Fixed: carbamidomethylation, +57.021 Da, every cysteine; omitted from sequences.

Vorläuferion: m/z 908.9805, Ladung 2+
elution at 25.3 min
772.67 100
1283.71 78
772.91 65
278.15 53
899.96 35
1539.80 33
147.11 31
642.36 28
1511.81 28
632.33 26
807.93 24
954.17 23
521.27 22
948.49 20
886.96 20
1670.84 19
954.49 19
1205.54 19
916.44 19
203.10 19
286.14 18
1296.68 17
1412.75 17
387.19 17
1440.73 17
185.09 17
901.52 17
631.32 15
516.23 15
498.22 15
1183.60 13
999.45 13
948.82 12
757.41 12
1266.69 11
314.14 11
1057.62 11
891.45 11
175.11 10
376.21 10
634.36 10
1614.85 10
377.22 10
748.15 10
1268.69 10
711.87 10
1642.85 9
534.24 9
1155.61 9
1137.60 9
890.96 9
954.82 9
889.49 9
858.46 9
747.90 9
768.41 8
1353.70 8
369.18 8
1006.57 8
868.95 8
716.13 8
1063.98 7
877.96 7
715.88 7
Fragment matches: 147.11 (y1); 278.15 (y2); 377.22 (y3); 521.27 (y5); 634.36 (y6); 901.52 (y9); 1057.62 (y10); 1283.71 (y12); 642.36 (y12++); 1412.75 (y13); 757.41 (y14++); 1614.85 (y15); 807.93 (y15++); 858.46 (y16++); 203.10 (b2); 534.24 (b5); 916.44 (b8); 1183.60 (b11); 1296.68 (b12); 1353.70 (b13); 1440.73 (b14); 1539.80 (b15); 1670.84 (b16); 1266.69 (y12-NH3); 185.09 (b2-H2O); 286.14 (b3-H2O); 387.19 (b4-H2O); 516.23 (b5-H2O); 711.87 (b14-H2O++); 175.11 (a2); 1268.69 (a12); 1511.81 (a15); 1642.85 (a16)
Ranked matches:
- TTTTEPERPGLIGSVMK: 99%
Modifications: none | Molecular formula: C77H133N21O27S | Monoisotopic mass: 1815.9400 Da | Intensity explained: 54% | Cleavages seen: 13 of 16 | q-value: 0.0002 | Measured neutral mass: 1815.946 Da | Order not shown by the fragments: P6-E7, P9-L11

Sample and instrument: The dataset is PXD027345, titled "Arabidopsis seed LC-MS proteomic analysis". Sampled organism(s): Arabidopsis thaliana. The sample: strain: Columbia-0; material: germinating seeds; genotype: wild type; extract: total protein, chloroform/methanol precipitation, tryptic digest. The proteins underwent trypsin digestion. Tandem mass spectra were obtained on Q Exactive HF by means of HCD fragmentation.